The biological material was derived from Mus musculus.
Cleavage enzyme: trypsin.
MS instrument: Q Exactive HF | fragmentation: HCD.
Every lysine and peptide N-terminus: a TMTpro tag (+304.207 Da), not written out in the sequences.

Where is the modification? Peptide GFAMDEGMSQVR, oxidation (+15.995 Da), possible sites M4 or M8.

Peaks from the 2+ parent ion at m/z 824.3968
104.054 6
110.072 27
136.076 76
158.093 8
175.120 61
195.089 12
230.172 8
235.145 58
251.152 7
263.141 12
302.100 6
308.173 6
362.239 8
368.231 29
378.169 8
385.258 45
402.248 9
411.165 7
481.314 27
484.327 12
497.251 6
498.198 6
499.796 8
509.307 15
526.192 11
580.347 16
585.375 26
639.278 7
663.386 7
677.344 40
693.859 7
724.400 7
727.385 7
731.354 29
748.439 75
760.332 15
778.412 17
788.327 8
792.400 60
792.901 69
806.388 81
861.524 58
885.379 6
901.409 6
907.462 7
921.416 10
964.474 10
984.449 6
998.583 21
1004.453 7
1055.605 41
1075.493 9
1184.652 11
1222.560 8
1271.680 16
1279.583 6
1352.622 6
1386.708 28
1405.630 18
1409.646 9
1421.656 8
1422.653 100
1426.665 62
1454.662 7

The answer is M4, corresponding to GFAM(ox)DEGMSQVR. It is M4, and not M8, that fits y6 at 677.344, y7 at 806.388 and y8 at 921.416.

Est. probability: 0.99
Annotated peaks:
104.054 Imm-M
158.093 y1-17
175.120 y1
302.100 internal-DEG
362.239 b1
402.248 y3
481.314 a2
509.307 b2
580.347 b3
663.386 b4-64
677.344 y6
727.385 b4
778.412 b5-64
792.400 precursor-64(2+)
792.901 precursor-64(2+) M+1
806.388 y7
921.416 y8
964.474 b7-64
1004.453 y9-64
1075.493 y10-64
1222.560 y11-64